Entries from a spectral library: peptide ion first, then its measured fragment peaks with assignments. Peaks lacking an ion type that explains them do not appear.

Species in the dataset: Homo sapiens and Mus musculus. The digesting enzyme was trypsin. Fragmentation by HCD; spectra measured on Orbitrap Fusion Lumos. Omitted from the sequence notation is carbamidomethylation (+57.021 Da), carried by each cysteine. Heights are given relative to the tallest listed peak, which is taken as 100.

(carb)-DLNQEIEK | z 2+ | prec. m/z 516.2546
147.113	23 <y1>
159.040	10 <b1>
244.130	2 <a2>
258.145	15 <y2-H2O>
272.125	6 <b2>
276.156	16 <y2>
356.193	2 <internal-LNQ>
369.141	2 <b3-NH3>
371.193	2 <internal-QEI>
372.152	10 <internal-NQE>
380.696	3 <y6++>
386.167	2 <b3>
389.240	15 <y3>
428.724	3 <y7-NH3++>
437.238	5 <y7++>
485.237	8 <internal-LNQE>
514.225	4 <b4>
518.283	19 <y4>
626.242	3 <b5-NH3>
628.331	8 <y5-H2O>
629.315	15 <y5-NH3>
643.269	6 <b5>
646.341	30 <y5>
743.358	29 <y6-NH3>
760.384	100 <y6>
856.441	6 <y7-NH3>
873.468	24 <y7>
P(correct): 0.85

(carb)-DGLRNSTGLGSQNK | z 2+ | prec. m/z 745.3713
147.113	17 <y1>
216.099	3 <internal-SQ>
243.109	3 <internal-QN>
243.146	3 <y2-H2O>
244.130	10 <y2-NH3>
261.156	38 <y2>
273.120	3 <internal-GSQ>
371.204	8 <y3-H2O>
372.188	9 <y3-NH3>
389.215	5 <y3>
476.247	10 <y4>
485.248	6 <b4>
507.753	3 <b10++>
516.241	5 <y5-NH3>
533.268	22 <y5>
599.291	5 <b5>
629.331	3 <y6-NH3>
646.349	6 <y6>
657.348	6 <y13-H2O++>
657.843	10 <y13-NH3++>
666.355	96 <y13++>
686.326	7 <b6>
703.374	14 <y7>
736.367	16 <prec-H2O++>
736.859	100 <prec-NH3++>
787.371	13 <b7>
804.419	6 <y8>
844.392	19 <b8>
891.455	6 <y9>
929.479	11 <a9>
939.458	3 <b9-H2O>
940.449	7 <b9-NH3>
957.475	44 <b9>
997.471	6 <b10-NH3>
1005.496	10 <y10>
1014.497	24 <b10>
1073.534	4 <a11>
1083.517	7 <b11-H2O>
1101.529	20 <b11>
1201.589	11 <a12>
1211.572	3 <b12-H2O>
1212.567	7 <b12-NH3>
1229.587	31 <b12>
1315.641	4 <a13>
1326.599	6 <b13-NH3>
1343.629	15 <b13>
P(correct): 0.90

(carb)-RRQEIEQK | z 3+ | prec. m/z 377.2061
147.113	17 <y1>
178.611	5 <b2++>
200.114	4 <b1>
234.127	2 <b3-NH3++>
240.098	7 <internal-QE-H2O>
242.641	5 <b3++>
243.134	2 <internal-EI>
257.161	10 <y2-H2O>
258.109	5 <internal-QE>
258.145	17 <y2-NH3>
275.172	5 <y2>
298.649	20 <b4-NH3++>
307.162	74 <b4++>
339.189	4 <b2-NH3>
354.699	2 <b5-H2O++>
355.191	6 <b5-NH3++>
356.215	5 <b2>
363.704	28 <b5++>
371.532	29 <prec-NH3+++>
386.204	6 <y3-H2O>
404.214	3 <y3>
419.220	7 <b6-H2O++>
419.713	34 <b6-NH3++>
428.225	100 <b6++>
467.248	8 <b3-NH3>
483.249	10 <b7-H2O++>
483.742	26 <b7-NH3++>
492.255	32 <b7++>
517.298	3 <y4>
596.290	27 <b4-NH3>
709.374	14 <b5-NH3>
838.416	9 <b6-NH3>
P(correct): 0.90

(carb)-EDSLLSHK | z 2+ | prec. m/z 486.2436
145.061	28 <a1>
147.113	14 <y1>
173.056	57 <b1>
173.129	7 <internal-SL-CO>
199.181	5 <internal-LL-CO>
201.123	4 <internal-SL>
225.098	15 <internal-SH>
227.176	3 <internal-LL>
266.161	11 <y2-H2O>
284.172	24 <y2>
288.083	20 <b2>
298.140	3 <internal-DSL-H2O>
299.190	4 <y5++>
316.151	2 <internal-DSL>
320.172	3 <internal-LSH-H2O>
333.701	2 <y6-H2O++>
338.183	7 <internal-LSH>
342.706	17 <y6++>
347.120	7 <a3>
353.193	8 <y3-H2O>
357.104	22 <b3-H2O>
371.204	57 <y3>
375.115	16 <b3>
400.219	10 <y7++>
466.278	10 <y4-H2O>
470.188	13 <b4-H2O>
477.238	3 <prec-H2O++>
477.730	18 <prec-NH3++>
484.288	73 <y4>
488.204	5 <b4>
579.361	4 <y5-H2O>
597.372	37 <y5>
666.393	5 <y6-H2O>
684.403	55 <y6>
781.419	14 <y7-H2O>
799.430	100 <y7>
P(correct): 0.90